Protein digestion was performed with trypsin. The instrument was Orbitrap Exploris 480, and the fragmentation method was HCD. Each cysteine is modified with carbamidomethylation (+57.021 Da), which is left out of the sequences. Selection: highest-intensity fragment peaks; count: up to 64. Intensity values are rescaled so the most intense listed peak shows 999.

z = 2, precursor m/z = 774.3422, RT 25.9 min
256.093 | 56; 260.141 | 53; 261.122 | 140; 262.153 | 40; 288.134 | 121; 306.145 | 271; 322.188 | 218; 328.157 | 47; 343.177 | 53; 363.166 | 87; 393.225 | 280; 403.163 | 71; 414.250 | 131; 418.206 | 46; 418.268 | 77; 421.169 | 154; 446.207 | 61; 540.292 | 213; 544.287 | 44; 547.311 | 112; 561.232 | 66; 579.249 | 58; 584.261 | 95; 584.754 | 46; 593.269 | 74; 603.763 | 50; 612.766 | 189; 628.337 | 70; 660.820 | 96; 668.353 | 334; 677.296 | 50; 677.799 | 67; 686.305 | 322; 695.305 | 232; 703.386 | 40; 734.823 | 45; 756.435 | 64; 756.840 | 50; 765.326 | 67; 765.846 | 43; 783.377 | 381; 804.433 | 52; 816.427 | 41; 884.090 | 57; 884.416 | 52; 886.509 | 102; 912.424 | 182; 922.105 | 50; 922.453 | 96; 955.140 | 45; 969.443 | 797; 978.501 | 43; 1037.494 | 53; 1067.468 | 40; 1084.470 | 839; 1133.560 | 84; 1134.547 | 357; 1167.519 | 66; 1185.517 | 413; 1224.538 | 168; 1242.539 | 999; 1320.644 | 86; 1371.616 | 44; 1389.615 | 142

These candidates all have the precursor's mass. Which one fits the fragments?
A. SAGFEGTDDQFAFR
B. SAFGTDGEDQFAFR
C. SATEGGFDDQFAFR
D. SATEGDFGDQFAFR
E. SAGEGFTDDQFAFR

B, sequence SAFGTDGEDQFAFR. Match counts for b and y ions: 10 for A, 16 for B, 7 for C, 7 for D and 7 for E.

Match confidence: firm
Fragment matches:
1242.539  y11
1084.470  y9
969.443  y8
1185.517  y10
783.377  y6
668.353  y5
686.305  y12-H2O^2
393.225  y3
306.145  b3
695.305  y12^2
322.188  y2
540.292  y4
612.766  y11-H2O^2
912.424  y7
1224.538  y11-H2O
421.169  internal FGTD
1389.615  y12
288.134  b3-H2O
584.261  y10-H2O^2
363.166  b4
593.269  y10^2
765.326  precursor-H2O^2
1167.519  y10-H2O
561.232  b6-H2O
446.207  b5-H2O
579.249  b6
584.754  y10-NH3^2
1371.616  y12-H2O